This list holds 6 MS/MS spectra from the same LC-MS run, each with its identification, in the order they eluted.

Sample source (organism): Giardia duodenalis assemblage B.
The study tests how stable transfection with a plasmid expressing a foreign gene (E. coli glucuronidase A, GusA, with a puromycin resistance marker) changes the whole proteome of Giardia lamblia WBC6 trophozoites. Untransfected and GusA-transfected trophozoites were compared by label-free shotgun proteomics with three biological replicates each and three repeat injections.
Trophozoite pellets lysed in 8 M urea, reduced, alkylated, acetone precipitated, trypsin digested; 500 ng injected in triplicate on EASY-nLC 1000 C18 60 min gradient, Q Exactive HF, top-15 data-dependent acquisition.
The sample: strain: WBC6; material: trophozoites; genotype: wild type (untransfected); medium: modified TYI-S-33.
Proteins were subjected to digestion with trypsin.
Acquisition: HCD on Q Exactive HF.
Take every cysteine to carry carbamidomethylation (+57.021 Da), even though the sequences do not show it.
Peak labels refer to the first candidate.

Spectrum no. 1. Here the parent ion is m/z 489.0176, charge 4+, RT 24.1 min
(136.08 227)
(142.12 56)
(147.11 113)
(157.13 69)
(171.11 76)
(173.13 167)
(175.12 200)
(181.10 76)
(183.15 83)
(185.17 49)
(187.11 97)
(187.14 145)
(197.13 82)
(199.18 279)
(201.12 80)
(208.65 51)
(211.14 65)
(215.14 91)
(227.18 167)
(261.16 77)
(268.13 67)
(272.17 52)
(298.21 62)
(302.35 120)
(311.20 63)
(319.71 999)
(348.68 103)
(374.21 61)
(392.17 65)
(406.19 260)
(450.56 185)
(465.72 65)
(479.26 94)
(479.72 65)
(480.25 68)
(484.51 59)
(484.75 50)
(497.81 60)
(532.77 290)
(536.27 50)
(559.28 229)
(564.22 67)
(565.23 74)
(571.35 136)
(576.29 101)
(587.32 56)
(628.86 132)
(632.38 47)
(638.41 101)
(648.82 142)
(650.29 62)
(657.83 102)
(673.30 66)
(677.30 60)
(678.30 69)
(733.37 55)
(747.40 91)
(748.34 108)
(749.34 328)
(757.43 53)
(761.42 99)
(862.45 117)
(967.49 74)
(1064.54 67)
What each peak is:
175.12,y1 +R
272.17,y2 +P
638.41,y5 +PIR
319.71,y5^2+
497.81,y8^2+ +LKD
571.35,y9^2+ +F
628.86,y10^2+ +D
559.28,b5
348.68,b6^2+ +H
406.19,b7^2+ +D
479.72,b8^2+ +F
536.27,b9^2+ +L
657.83,b11^2+ +KD
311.20,y5-17^2+
648.82,b11-18^2+
484.51,precursor-17^4+
Best match: RATTEHDFLKDPIRPR with an M+1 precursor (high)
Modifications: none
Share of listed intensity explained: 37%
Cleavages seen: 8 of 15
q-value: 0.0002
From protein: Aminoacyl-histidine dipeptidase (QR46_4897, A0A132NM51)
Protein positions: 87-102
Species: Giardia duodenalis
Measured neutral mass: 1952.041 Da (M+1 peak)
Order not fixed by the main ion series: R1-E5, K10-D11, P12-R14

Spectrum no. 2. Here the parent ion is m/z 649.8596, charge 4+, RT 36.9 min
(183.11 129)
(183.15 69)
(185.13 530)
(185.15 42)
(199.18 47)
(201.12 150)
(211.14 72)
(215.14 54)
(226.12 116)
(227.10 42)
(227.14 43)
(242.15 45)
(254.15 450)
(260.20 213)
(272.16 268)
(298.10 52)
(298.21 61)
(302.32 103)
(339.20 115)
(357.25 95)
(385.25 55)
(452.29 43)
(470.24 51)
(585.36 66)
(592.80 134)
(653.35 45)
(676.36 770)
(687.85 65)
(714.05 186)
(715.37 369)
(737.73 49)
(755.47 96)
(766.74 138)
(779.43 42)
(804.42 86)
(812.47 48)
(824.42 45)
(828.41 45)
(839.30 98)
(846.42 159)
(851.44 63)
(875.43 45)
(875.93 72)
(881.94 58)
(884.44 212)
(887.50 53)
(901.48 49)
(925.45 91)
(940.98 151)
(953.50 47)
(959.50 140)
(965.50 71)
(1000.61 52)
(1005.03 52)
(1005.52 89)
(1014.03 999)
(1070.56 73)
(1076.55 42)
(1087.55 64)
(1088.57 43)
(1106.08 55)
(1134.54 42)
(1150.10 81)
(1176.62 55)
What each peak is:
260.20,y2 +IK
653.35,y5 +YTE
1176.62,y10
779.43,y13^2+ +RPK
965.50,y16^2+ +ENE
1014.03,y17^2+ +P
676.36,y17^3+
1070.56,y18^2+ +L
714.05,y18^3+
1106.08,y19^2+ +A
737.73,y19^3+
766.74,y20^3+ +S
804.42,y21^3+ +L
185.13,b2 +AI
298.21,b3 +L
385.25,b4 +S
1005.52,y8-17
1005.03,y17-18^2+
357.25,a4
183.11,internal LS-18
183.15,internal LP-28
201.12,internal LS
211.14,internal LP
227.10,internal PE
242.15,internal QI
254.15,internal LSA-18
272.16,internal LSA
Best match: AILSALPENERPKPGQQIYTEIK with an M+1 precursor (fairly high)
Modifications: none
Share of listed intensity explained: 61%
Cleavages seen: 10 of 22
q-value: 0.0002
Measured neutral mass: 2595.409 Da (M+1 peak)
Order not fixed by the main ion series: A1-I2, E8-E10, R11-K13, P14-I18, Y19-E21, I22-K23

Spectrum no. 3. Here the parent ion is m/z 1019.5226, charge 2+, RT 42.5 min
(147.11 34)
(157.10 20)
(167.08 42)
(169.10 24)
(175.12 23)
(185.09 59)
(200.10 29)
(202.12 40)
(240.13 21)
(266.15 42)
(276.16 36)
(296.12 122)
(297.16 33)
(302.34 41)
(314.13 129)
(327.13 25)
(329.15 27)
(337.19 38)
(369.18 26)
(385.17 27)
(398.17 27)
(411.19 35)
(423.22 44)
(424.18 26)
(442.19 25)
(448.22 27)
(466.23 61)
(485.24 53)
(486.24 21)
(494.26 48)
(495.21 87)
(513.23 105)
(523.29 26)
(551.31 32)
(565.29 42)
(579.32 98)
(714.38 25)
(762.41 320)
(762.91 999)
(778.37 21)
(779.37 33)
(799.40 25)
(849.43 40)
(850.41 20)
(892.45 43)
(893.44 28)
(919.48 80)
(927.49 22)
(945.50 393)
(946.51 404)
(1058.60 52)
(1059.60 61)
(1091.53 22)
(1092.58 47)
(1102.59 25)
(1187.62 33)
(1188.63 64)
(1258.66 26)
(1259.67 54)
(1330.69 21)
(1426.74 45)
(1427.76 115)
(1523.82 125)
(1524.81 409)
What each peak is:
147.11,y1 +K
276.16,y2 +E
423.22,y3 +F
494.26,y4 +A
565.29,y5 +A
945.50,y9
1058.60,y10 +L
1187.62,y11 +E
1258.66,y12 +A
1426.74,y14 +PA
1523.82,y15 +P
762.41,y15^2+
200.10,b3 +GAA
297.16,b4 +P
513.23,b6 +SE
778.37,b9 +PPA
1091.53,b12 +AEL
927.49,y9-18
495.21,b6-18
485.24,a6
240.13,internal AAP
266.15,internal PPA
296.12,internal PSE-18
314.13,internal PSE
337.19,internal PPAA
369.18,internal PAAE
385.17,internal APSE
411.19,internal PSEP
466.23,internal PPAAE
523.29,internal PPSVAA
579.32,internal PPAAEL
762.91,y15^2+ M+1
946.51,y9 M+1
1059.60,y10 M+1
1188.63,y11 M+1
1259.67,y12 M+1
1427.76,y14 M+1
1524.81,y15 M+1
Best match: GAAPSEPPAAELPPSVAAFEK with an M+2 precursor (high)
Modifications: none
Share of listed intensity explained: 84%
Cleavages seen: 13 of 20
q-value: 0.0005
Measured neutral mass: 2037.031 Da (M+2 peak)
Order not fixed by the main ion series: G1-A3, S5-E6, P8-A9, P13-V16

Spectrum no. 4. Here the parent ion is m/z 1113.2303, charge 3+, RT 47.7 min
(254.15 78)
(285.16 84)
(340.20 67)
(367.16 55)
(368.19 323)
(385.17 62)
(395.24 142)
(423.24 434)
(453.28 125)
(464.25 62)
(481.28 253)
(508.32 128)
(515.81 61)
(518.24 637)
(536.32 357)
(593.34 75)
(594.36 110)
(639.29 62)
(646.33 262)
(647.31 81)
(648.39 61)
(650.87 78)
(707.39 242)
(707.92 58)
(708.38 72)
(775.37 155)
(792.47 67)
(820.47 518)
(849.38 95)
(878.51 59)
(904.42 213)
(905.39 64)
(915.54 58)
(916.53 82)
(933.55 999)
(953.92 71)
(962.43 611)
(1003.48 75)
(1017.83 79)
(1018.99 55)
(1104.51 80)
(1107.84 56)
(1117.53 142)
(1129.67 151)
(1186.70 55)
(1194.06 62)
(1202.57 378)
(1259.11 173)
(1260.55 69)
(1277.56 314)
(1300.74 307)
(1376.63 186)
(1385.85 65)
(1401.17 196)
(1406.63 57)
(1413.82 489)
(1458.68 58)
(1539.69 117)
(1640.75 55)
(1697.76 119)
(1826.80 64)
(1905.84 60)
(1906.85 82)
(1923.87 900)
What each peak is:
518.24,y4
646.33,y5 +K
775.37,y6 +E
904.42,y7 +E
1003.48,y8 +V
1117.53,y9 +N
1277.56,y10 +C
639.29,y10^2+
1376.63,y11 +V
1539.69,y12 +Y
1640.75,y13 +T
1697.76,y14 +G
849.38,y14^2+
1826.80,y15 +E
1923.87,y16 +P
962.43,y16^2+
1104.51,y19^2+ +GNI
1202.57,y21^2+ +PV
1259.11,y22^2+ +L
1017.83,y27^3+
423.24,b4
536.32,b5 +I
593.34,b6 +G
707.39,b7 +N
820.47,b8 +I
933.55,b9 +L
515.81,b10^2+ +P
1129.67,b11 +V
1186.70,b12 +G
1300.74,b13 +N
650.87,b13^2+
1413.82,b14 +I
1260.55,y10-17
905.39,y15-17^2+
1905.84,y16-18
1906.85,y16-17
953.92,y16-17^2+
1194.06,y21-17^2+
915.54,b9-18
916.53,b9-17
395.24,a4
508.32,a5
792.47,a8
254.15,internal PVG
285.16,internal IGN
368.19,internal PVGN
385.17,internal PEGT
481.28,internal PVGNI
Best match: ATLHIGNILPVGNIPEGTYVCNVEEKPMDR with an M+1 precursor (high)
Modifications: only the fixed ones
Share of listed intensity explained: 89%
Cleavages seen: 24 of 29
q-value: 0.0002
Measured neutral mass: 3336.669 Da (M+1 peak)
Order not fixed by the main ion series: A1-L3, P27-R30

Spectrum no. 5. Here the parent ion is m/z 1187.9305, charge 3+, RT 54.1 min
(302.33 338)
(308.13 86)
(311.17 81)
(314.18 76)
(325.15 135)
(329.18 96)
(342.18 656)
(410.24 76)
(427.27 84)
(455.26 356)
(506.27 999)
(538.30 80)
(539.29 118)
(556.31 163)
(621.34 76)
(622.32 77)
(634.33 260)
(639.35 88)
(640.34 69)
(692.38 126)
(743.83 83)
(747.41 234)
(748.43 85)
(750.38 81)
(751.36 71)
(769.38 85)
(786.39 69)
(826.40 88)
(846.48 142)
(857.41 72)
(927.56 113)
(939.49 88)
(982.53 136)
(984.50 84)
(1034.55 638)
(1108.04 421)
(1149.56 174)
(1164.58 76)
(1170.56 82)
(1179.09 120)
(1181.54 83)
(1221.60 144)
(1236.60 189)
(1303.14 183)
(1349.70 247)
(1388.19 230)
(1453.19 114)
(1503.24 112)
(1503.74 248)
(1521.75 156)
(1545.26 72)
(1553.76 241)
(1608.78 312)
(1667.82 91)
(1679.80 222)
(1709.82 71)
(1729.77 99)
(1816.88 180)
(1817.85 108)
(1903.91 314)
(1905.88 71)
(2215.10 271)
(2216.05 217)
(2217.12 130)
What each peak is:
506.27,y4
634.33,y5 +Q
747.41,y6 +L
846.48,y7 +V
1034.55,y9 +GM
1149.56,y10 +D
1236.60,y11 +S
1349.70,y12 +L
1521.75,y14 +GD
1608.78,y15 +S
1679.80,y16 +A
1816.88,y17 +H
1903.91,y18 +S
2215.10,y21 +PTI
1108.04,y21^2+
1164.58,y22^2+ +L
1221.60,y23^2+ +N
1303.14,y24^2+ +Y
1388.19,y26^2+ +GL
1503.24,y28^2+ +TE
1553.76,y29^2+ +T
342.18,b3 +NLN
455.26,b4 +L
556.31,b5 +T
786.39,b7 +TE
1503.74,y14-18
1545.26,y29-17^2+
325.15,b3-17
538.30,b5-18
539.29,b5-17
639.35,b6-18
640.34,b6-17
769.38,b7-17
826.40,b8-17
939.49,b9-17
314.18,a3
427.27,a4
311.17,internal NLT-18
329.18,internal NLT
410.24,internal LQPA
Best match: NLNLTTEGLYNLPTISHASGDLSDGMVLQPAYR with an M+1 precursor (high)
Modifications: none
Share of listed intensity explained: 76%
Cleavages seen: 21 of 32
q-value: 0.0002
From protein: EF-hand domain-containing protein (QR46_1616, A0A132NWD6)
Protein positions: 839-871
Species: Giardia duodenalis
Measured neutral mass: 3560.770 Da (M+1 peak)
Order not fixed by the main ion series: N1-N3, T6-E7, G8-L9, P13-I15, G20-D21, G25-M26, P30-R33

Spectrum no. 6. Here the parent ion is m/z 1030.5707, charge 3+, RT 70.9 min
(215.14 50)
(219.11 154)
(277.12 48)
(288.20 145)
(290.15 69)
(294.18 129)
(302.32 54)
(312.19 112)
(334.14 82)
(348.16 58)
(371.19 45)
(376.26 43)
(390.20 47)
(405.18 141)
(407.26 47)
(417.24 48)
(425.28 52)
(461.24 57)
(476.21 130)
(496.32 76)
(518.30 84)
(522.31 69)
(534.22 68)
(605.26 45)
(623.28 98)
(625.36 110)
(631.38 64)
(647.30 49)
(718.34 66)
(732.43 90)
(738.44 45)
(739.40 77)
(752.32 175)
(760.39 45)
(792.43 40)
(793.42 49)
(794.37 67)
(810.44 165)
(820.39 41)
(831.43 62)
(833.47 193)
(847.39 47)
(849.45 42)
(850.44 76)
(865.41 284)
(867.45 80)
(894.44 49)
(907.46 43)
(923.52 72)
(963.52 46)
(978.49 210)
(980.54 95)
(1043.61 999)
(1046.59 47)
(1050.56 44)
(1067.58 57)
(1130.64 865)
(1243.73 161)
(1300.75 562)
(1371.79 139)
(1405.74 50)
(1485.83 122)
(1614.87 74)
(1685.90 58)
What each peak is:
288.20,y2 +LR
417.24,y3 +E
518.30,y4 +T
631.38,y5 +L
732.43,y6 +T
833.47,y7 +T
1043.61,y9 +PI
522.31,y9^2+
1130.64,y10 +S
1243.73,y11 +L
1300.75,y12 +G
1371.79,y13 +A
1485.83,y14 +N
1614.87,y15 +E
1685.90,y16 +A
219.11,b2 +AF
290.15,b3 +A
405.18,b4 +D
476.21,b5 +A
623.28,b6 +F
752.32,b7 +E
865.41,b8 +I
978.49,b9 +I
1046.59,y20-18^2+
847.39,b8-18
215.14,internal LT
277.12,internal FE
294.18,internal PLT-18
312.19,internal PLT
334.14,internal FAD
348.16,internal AFE
390.20,internal FEI
425.28,internal IPLT
461.24,internal AFEI
496.32,internal PLTLA
625.36,internal PLTLAE
Best match: AFADAFEIIPLTLAENAGLSPITTLTELR with an M+2 precursor (fairly high)
Modifications: none
Share of listed intensity explained: 78%
Cleavages seen: 22 of 28
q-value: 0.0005
From protein: T-complex protein 1 subunit delta (QR46_0931, A0A132NYB3)
Protein positions: 431-459
Species: Giardia duodenalis
Measured neutral mass: 3088.690 Da (M+2 peak)
Order not fixed by the main ion series: A1-F2, P10-L13, P21-I22, L28-R29